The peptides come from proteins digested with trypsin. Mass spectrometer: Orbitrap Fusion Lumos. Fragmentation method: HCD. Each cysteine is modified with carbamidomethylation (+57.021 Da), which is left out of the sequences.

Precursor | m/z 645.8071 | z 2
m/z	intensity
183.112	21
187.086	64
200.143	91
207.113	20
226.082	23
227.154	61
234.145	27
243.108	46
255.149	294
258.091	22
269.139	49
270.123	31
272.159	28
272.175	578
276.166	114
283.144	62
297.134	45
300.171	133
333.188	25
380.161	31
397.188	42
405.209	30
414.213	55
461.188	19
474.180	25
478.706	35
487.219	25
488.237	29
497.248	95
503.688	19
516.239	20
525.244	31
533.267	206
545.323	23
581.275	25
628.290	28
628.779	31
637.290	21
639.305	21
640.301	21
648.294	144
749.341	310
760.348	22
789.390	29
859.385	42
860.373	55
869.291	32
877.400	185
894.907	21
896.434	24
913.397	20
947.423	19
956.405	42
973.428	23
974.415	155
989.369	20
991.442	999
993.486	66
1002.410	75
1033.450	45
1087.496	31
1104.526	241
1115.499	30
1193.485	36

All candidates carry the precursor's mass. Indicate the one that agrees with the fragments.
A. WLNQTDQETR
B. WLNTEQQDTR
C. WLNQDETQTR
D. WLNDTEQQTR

WLNQTDQETR, listed as A. The b and y ion matches total 10 for A, 6 for B, 7 for C and 6 for D.

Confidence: 99%
Ions assigned: y2 +TR = 276.166, y3 +E = 405.209, y4 +Q = 533.267, y5 +D = 648.294, y6 +T = 749.341, y7 +Q = 877.400, y8 +N = 991.442, y9 +L = 1104.526, b2 +WL = 300.171, b3 +N = 414.213, y4-NH3 = 516.239, y7-H2O = 859.385, y7-NH3 = 860.373, y8-H2O = 973.428, y8-NH3 = 974.415, y8-H2O++ = 487.219, y9-NH3 = 1087.496, b3-NH3 = 397.188, b4-NH3 = 525.244, a2 = 272.175, parent-NH3++ = 637.290, int. NQ = 243.108, int. TDQE = 474.180